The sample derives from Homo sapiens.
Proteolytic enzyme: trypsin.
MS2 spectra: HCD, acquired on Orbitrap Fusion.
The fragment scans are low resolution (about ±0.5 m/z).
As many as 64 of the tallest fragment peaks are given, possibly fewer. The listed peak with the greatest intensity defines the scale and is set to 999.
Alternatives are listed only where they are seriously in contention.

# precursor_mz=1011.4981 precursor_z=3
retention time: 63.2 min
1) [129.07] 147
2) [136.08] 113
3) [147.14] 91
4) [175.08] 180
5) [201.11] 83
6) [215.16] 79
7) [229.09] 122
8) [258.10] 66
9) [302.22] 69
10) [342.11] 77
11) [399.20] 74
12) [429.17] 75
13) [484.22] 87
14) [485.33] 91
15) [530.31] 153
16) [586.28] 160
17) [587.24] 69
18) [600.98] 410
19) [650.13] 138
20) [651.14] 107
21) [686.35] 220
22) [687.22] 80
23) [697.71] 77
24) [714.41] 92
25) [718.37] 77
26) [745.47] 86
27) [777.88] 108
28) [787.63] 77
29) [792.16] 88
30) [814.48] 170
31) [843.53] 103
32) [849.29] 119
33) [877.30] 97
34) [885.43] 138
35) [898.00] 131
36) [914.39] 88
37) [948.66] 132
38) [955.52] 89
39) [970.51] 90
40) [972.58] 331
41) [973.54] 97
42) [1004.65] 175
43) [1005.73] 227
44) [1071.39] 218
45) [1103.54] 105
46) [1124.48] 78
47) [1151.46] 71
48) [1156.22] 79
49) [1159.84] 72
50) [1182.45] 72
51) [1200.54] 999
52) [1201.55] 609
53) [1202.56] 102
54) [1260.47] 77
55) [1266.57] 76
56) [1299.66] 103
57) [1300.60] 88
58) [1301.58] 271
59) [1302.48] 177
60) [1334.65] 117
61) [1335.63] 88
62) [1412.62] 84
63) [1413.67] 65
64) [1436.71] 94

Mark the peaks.
175.08,y1 +R
530.31,y5
686.35,y7 +GV
814.48,y8 +Q
885.43,y9 +A
972.58,y10 +S
1103.54,y11 +M
1200.54,y12 +P
600.98,y12++
1301.58,y13 +T
1159.84,y22++
714.41,b6
970.51,b8 +QQ
1071.39,b9 +T
1299.66,b11 +PM
1412.62,b12 +I
955.52,y10-NH3
1005.73,parent-H2O+++
687.22,y7 iso1
973.54,y10 iso1
1201.55,y12 iso1
1300.60,b11 iso1
1302.48,y13 iso1
1413.67,b12 iso1

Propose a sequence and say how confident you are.
FSHQTLQQTPMISTMTPMSAQGVQAGVR (secure, 99%)

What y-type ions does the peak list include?
y1, y5, y7, y8, y9, y10, y11, y12, y13 and y22.